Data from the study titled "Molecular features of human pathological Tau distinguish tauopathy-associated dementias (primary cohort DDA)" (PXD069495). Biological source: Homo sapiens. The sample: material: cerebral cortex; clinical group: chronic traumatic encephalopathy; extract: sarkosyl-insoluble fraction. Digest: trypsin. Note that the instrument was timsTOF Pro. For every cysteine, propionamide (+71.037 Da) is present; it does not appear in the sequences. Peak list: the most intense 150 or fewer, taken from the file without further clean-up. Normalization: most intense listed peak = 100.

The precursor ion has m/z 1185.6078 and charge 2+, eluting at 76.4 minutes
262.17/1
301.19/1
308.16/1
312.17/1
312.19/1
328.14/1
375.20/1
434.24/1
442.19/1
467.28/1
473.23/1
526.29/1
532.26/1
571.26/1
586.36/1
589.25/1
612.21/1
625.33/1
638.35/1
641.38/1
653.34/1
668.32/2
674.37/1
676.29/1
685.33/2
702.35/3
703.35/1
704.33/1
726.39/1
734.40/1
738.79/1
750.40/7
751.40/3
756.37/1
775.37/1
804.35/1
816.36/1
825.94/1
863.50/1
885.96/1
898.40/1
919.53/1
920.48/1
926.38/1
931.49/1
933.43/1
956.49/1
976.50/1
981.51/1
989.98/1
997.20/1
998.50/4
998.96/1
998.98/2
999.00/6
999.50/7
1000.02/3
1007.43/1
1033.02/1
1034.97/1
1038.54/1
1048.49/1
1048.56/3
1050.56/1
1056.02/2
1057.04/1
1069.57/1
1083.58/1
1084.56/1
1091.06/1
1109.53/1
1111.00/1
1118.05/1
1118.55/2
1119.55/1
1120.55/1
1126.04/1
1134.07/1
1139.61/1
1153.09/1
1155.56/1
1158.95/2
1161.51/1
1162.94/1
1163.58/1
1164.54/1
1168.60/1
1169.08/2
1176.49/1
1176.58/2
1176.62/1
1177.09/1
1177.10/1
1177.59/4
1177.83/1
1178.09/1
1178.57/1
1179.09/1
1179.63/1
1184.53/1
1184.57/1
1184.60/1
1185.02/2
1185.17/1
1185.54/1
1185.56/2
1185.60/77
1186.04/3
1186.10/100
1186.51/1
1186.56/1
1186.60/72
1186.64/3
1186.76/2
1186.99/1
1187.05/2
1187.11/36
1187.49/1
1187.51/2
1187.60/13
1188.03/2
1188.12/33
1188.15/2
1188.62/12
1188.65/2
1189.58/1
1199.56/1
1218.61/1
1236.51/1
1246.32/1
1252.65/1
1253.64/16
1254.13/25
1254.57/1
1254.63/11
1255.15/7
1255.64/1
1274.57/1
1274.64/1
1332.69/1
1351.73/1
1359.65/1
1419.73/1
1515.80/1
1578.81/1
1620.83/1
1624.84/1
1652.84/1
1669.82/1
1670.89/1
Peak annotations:
312.17	y2
653.34	y5
750.40	y6
863.50	y7
1048.56	y9
1252.65	y11
1351.73	y12
998.50	y18²⁺
375.20	b3
702.35	b6
1118.55	b10
1620.83	b15
989.98	y18-NH3²⁺
1176.58	precursor-H2O²⁺
1177.10	precursor-NH3²⁺
1185.60	precursor²⁺
442.19	internal NPET
703.35	b6 13C
751.40	y6 13C
999.00	y18²⁺ 13C
999.50	y18²⁺ 13C2
1119.55	b10 13C
1120.55	b10 13C2
1177.09	precursor-H2O²⁺ 13C
1186.10	precursor²⁺ 13C
1186.60	precursor²⁺ 13C2
Candidate: FINPETPGYVGFANLPNQVHR
Conf.: 0.90
Competing matches: none
Mods: none
Error: +4.0 ppm
Explained intensity: 51%
Bonds covered: 9 of 20
Neutral mass: 2369.201 Da
Residues the ladder does not order: F1-N3, P4-T6, P7-Y9, G11-F12, A13-N14, N17-V19, H20-R21